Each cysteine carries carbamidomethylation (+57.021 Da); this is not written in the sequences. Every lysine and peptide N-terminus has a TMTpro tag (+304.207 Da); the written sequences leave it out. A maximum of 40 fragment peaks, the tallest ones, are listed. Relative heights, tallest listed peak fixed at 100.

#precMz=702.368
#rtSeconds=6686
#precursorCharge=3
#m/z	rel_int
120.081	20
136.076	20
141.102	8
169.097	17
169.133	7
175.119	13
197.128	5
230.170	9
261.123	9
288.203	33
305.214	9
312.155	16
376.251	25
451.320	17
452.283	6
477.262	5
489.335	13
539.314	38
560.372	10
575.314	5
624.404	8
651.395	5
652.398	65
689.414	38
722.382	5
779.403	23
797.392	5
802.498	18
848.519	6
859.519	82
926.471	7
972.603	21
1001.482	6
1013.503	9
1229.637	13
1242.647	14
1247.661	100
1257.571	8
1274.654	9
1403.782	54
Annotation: 175.12: y1, 288.20: y2, 575.31: y5, 722.38: y6, 779.40: y7, 926.47: y8, 1013.50: y9, 1257.57: y11, 376.25: b1, 539.31: b2, 652.40: b3, 848.52: b5, 624.40: a3, 312.16: int PVN[+0.9840], 120.08: F immonium, 136.08: Y immonium, 305.21: intact tag
Match: AYLPVN[+0.9840]ESFGFTADLR
Est. probability: 95%
Modifications: deamidation on N6
Elemental formula: C91[13C]7H146N20[15N]2O29
Calculated monoisotopic mass: 2104.0802 Da
Explained intensity: 40%
Bond coverage: 11 of 15

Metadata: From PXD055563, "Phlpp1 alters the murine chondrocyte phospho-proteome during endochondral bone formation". The sample was taken from Mus musculus. Sample details: material: chondrocytes; extract: total protein (unenriched); fraction: 04. Protease used: trypsin. The mass spectrometer used for acquisition was Orbitrap Fusion Lumos.